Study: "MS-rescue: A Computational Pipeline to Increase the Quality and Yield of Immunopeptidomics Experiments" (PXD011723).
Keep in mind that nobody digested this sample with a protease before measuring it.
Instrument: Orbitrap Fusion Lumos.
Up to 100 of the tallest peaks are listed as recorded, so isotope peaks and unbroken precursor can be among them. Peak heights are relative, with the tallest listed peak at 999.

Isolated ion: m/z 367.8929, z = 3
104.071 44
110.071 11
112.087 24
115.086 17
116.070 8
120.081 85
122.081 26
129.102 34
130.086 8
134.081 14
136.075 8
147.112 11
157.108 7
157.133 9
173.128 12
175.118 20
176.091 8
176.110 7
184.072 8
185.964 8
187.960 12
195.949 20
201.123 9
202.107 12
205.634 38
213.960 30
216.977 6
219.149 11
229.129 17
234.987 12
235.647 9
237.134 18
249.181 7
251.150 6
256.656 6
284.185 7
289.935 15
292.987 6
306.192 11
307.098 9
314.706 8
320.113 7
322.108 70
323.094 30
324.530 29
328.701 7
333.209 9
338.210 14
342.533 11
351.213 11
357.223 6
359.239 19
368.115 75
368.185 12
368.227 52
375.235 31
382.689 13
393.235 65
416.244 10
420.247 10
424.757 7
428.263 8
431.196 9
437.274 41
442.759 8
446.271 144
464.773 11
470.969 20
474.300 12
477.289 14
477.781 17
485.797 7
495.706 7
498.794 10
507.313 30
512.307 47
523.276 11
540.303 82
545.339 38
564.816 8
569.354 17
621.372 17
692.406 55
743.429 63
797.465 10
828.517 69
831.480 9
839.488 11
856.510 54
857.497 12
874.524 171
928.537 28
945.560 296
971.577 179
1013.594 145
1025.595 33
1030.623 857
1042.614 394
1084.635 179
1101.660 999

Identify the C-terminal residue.
A, alanine.

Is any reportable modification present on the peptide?
No, none.

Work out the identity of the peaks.
precursor (1101.66), y8 (945.56), y4 (446.27), F immonium (120.08), b4-NH3 (540.30), a7 (828.52), b3-NH3 (393.24), b6 (743.43), y6 (692.41), b7 (856.51), b3(2+) (205.63), y5 (545.34), y8-NH3 (928.54), R-NH3 immonium (112.09), y3 (359.24), b2-NH3 (237.13), y2-NH3 (229.13), y8-NH3(2+) (464.77), b7-NH3 (839.49), b7-NH3(2+) (420.25), y7-NH3(2+) (416.24), y7-NH3 (831.48), y4-H2O (428.26), y7(2+) (424.76), b5(2+) (328.70), SLR internal (357.22)

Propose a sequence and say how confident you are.
RPRFVSLRA
Match confidence: high, 99%
Competing matches: none close

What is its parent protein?
Large ribosomal subunit protein mL63 (MRPL57, Q9BQC6), residues 23 to 31.